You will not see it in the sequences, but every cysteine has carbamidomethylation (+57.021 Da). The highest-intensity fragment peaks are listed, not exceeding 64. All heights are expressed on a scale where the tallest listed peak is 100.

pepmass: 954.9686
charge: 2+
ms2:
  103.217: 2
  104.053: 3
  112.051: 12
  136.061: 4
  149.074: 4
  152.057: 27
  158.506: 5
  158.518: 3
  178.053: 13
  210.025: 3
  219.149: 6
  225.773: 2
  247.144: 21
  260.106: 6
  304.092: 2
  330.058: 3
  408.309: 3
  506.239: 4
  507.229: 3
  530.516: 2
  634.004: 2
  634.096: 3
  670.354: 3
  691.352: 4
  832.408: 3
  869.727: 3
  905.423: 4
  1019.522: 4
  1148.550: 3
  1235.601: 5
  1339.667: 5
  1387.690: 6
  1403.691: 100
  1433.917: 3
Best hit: VFMQPASEGTGIIAGGAM(+15.99)R
Reliability: highly likely, 90%
Mods: oxidation on M18
Calculated mass: 1907.9234 Da
Precursor mass error: -0.4 ppm
Intensity explained: 59%
Source protein: Small ribosomal subunit protein uS5 (rpsE, P0A7W3)
Location: 94-112
Taxon: Escherichia coli
Neutral mass: 1907.923 Da
Stretches of unproven order: M3-Q4, P5-A6, G9-I12, I13-A14, G15-R19
Explained peaks:
1403.691 → y15
247.144 → b2
219.149 → a2
260.106 → internal-MQ
1235.601 → y13
691.352 → y7
905.423 → y18^2
506.239 → b4
1019.522 → y11
507.229 → y5
104.053 → Imm-M
1148.550 → y12

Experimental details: The sample material stems from Escherichia coli. Conditions of this sample: strain: chi1488 (minicell-producing); material: minicells (cell poles); extract: anti-GFP pull-down of MS2-GFP-bound RNA, on-bead tryptic digest. Protein digestion was performed with trypsin. Note that the instrument was Q Exactive Plus. Peaks come from MaxQuant's processed lists, in which most multiply charged fragments are given as 1+.